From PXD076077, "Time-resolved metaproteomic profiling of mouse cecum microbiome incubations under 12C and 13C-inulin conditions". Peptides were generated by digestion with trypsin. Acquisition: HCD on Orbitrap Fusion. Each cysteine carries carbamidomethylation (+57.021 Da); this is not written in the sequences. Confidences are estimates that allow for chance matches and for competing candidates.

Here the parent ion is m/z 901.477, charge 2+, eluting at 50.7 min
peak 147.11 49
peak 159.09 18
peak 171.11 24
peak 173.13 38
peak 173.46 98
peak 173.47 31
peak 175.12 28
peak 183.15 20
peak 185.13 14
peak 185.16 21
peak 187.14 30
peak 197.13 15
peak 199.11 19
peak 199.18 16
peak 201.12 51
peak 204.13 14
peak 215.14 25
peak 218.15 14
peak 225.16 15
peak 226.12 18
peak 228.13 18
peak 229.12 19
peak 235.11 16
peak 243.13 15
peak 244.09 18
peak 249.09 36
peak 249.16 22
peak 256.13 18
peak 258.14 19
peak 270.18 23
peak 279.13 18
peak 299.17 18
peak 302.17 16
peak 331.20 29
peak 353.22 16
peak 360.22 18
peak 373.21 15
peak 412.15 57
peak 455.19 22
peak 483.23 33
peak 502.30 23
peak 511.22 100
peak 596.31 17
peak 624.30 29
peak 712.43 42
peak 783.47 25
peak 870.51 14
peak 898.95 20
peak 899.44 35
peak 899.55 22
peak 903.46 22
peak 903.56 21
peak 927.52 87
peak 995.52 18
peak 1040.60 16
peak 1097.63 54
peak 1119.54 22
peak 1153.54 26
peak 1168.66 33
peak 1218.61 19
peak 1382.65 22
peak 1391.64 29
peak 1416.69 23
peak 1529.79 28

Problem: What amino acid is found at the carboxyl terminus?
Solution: It is lysine (K).

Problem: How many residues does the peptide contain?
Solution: It contains 20 residues.

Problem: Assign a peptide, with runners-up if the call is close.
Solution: GVFSNEAGLGSAPIAAAAAK
Est. probability: 99%

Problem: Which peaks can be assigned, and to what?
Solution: 147.11 is y1, 201.12 is y2-NH3, 218.15 is y2, 228.13 is int. GLG, 256.13 is int. SAP, 258.14 is int. LGS, 299.17 is int. AGLG, 353.22 is int. APIA, 360.22 is y4, 502.30 is y6, 712.43 is y8, 783.47 is y9, 870.51 is y10, 927.52 is y11, 1040.60 is y12, 1097.63 is y13, 1168.66 is y14

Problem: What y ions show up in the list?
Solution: y1, y2, y4, y6, y8, y9, y10, y11, y12, y13 and y14.